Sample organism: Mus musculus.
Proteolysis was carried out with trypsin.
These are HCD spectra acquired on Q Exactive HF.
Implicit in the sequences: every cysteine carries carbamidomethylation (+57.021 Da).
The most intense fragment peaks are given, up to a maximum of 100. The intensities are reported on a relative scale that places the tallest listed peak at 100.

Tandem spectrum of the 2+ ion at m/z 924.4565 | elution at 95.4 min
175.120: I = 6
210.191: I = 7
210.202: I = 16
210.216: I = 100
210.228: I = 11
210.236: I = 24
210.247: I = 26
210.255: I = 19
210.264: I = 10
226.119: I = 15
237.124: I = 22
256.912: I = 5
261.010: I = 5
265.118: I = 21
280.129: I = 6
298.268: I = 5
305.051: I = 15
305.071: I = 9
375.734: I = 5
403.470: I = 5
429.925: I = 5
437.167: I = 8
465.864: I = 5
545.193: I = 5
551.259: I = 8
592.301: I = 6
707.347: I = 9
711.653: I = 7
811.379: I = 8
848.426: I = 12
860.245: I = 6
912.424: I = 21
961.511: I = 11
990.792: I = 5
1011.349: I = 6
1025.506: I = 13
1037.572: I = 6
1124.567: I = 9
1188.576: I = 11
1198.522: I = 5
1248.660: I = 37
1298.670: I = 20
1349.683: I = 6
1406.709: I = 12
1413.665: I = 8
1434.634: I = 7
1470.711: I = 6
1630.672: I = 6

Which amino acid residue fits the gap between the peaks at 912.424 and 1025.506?
The separation is 113.082, consistent with leucine or isoleucine (L/I) at residue mass 113.084.

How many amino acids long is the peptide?
Residues: 15.

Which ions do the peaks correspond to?
175.120 y1 +R
551.259 y4 +DNF
811.379 y6 +LM[Oxidation]
912.424 y7 +T
1025.506 y8 +L
1188.576 y9 +Y
707.347 y11++ +PQ
1470.711 y12 +G
265.118 b2 +TY
848.426 y7-CH4SO
961.511 y8-CH4SO
1349.683 y11-CH4SO
1406.709 y12-CH4SO
237.124 a2

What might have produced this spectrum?
TYLGPQYLTLM[Oxidation]DNFR 0.99